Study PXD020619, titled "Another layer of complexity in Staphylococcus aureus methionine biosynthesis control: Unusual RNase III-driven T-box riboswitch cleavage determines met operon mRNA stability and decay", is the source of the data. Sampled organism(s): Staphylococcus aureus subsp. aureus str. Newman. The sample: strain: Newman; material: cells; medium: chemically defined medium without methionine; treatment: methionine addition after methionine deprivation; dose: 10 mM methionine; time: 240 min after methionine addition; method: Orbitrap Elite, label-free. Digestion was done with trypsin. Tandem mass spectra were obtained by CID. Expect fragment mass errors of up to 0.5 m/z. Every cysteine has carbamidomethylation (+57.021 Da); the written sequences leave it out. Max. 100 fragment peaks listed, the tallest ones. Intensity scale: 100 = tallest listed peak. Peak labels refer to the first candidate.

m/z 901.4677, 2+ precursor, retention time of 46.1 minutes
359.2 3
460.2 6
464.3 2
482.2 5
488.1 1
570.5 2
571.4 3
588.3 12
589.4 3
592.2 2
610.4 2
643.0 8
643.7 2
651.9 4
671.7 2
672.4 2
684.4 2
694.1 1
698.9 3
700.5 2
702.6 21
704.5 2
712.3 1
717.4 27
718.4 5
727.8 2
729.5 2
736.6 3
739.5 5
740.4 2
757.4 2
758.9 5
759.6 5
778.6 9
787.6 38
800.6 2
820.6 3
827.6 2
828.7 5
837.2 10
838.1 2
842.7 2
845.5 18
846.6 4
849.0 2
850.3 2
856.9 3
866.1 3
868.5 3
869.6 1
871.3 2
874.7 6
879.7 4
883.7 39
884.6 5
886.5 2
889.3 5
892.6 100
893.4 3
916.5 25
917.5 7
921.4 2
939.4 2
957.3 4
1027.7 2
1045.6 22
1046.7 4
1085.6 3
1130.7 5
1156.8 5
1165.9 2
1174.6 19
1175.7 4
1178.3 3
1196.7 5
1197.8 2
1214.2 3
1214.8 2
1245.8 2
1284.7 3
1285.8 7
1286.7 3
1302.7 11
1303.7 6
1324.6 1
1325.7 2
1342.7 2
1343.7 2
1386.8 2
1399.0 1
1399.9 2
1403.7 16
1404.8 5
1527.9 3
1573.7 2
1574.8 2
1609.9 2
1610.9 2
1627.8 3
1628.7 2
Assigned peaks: {"359.2": "y3", "460.2": "y4", "588.3": "y5", "717.4": "y6", "845.5": "y7", "916.5": "y8", "1045.6": "y9", "1174.6": "y10", "1302.7": "y11", "651.9": "y11++", "1403.7": "y12", "702.6": "y12++", "758.9": "y13++", "787.6": "y14++", "837.2": "y15++", "886.5": "b8", "957.3": "b9", "1085.6": "b10", "1342.7": "b12", "1627.8": "b15", "571.4": "y5-NH3", "1284.7": "y11-H2O", "1386.8": "y12-NH3", "778.6": "y14-H2O++", "482.2": "b5-H2O", "739.5": "b7-H2O", "868.5": "b8-H2O", "939.4": "b9-H2O", "1196.7": "b11-H2O", "892.6": "parent-H2O++", "589.4": "y5 isotope", "718.4": "y6 isotope", "846.6": "y7 isotope", "869.6": "b8-H2O isotope", "917.5": "y8 isotope", "1046.7": "y9 isotope", "1175.7": "y10 isotope", "1197.8": "b11-H2O isotope", "1303.7": "y11 isotope", "1343.7": "b12 isotope", "1404.8": "y12 isotope", "1628.7": "b15 isotope"}
First choice: EVGLTQEEAKEQTALR
ID confidence: secure, 99%
Modified residues: none
Formula: C75H128N22O29
Matched intensity: 70%
Bonds covered: 14 of 15
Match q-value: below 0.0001
Stretches of unproven order: A14-L15